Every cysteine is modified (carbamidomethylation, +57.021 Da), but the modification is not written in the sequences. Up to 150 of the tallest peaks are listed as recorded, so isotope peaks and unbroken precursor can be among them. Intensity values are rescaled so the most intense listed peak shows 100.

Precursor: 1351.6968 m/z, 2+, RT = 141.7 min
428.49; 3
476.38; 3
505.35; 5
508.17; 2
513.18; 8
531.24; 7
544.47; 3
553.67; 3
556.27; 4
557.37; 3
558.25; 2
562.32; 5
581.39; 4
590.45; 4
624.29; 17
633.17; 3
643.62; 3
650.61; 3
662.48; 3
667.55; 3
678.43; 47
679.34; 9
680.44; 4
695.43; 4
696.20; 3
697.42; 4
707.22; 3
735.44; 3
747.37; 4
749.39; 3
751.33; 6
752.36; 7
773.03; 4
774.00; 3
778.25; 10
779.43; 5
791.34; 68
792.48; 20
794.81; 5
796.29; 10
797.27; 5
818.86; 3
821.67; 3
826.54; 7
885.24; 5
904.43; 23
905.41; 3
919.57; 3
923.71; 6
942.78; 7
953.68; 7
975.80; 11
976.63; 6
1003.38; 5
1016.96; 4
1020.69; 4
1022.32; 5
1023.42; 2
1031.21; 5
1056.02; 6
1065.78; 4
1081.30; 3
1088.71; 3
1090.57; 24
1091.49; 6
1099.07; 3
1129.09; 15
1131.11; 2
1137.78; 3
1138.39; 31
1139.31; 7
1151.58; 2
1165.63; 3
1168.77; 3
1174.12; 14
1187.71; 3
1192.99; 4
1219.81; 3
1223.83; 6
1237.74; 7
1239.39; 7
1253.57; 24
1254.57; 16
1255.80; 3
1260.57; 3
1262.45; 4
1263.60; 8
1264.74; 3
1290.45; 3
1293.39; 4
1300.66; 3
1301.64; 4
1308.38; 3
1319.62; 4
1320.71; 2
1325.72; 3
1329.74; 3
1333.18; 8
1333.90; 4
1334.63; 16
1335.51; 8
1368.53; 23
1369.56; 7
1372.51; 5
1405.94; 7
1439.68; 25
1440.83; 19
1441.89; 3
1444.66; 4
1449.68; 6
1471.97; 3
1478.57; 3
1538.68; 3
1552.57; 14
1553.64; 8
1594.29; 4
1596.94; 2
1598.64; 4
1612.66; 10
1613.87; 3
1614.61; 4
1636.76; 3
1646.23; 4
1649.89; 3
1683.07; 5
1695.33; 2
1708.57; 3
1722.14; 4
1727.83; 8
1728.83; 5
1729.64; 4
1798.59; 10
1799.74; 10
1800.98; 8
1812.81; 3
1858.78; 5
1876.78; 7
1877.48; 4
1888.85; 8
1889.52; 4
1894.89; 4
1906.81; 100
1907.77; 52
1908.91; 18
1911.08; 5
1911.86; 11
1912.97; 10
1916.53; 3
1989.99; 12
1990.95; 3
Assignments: y5 at 531.24, y6 +F at 678.43, y7 +I at 791.34, y8 +I at 904.43, y10 +DA at 1090.57, y11 +Y at 1253.57, y12 +D at 1368.53, y13 +A at 1439.68, y14 +L at 1552.57, y17 +PQE at 1906.81, y21 2+ at 1138.39, b6 at 624.29, b7 +A at 695.43, b8 +T at 796.29, b12 at 1263.60, b13 +A at 1334.63, b14 +D at 1449.68, b15 +Y at 1612.66, b16 +D at 1727.83, b18 +AI at 1911.86, y5-H2O at 513.18, y17-H2O at 1888.85, y18-H2O at 1989.99, y21-H2O 2+ at 1129.09, b5-NH3 at 508.17, b8-H2O at 778.25, b10-H2O at 1003.38, b18-NH3 at 1894.89, y6 isotope at 679.34, y7 isotope at 792.48, b8 isotope at 797.27, y10 isotope at 1091.49, y11 isotope at 1254.57, b12 isotope at 1264.74, b13 isotope at 1335.51, y12 isotope at 1369.56, y13 isotope at 1440.83, y14 isotope at 1553.64, b16 isotope at 1728.83, y17 isotope at 1907.77, b18 isotope at 1912.97
Matches:
  [Delta:H(2)C(2)]-TQTAPVATPQELADYDAIIFGTPTR (prob. 90%)
Modifications: an acetaldehyde adduct on the N-terminus
Error: +7.1 ppm
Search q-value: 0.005
Observed mass: 2701.379 Da
Order taken from the database: T1-A4, P5-V6, P9-E11, G21-R25

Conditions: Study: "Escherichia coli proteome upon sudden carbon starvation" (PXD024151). organism=Escherichia coli. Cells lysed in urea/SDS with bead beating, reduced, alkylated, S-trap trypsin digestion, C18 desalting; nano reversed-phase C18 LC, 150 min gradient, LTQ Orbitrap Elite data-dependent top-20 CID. Experimental condition: material: cells. Proteins were digested with trypsin. Fragmentation was carried out by CID, with LTQ Orbitrap Elite as the instrument. Low-resolution MS/MS; allow 0.5 m/z on fragment masses.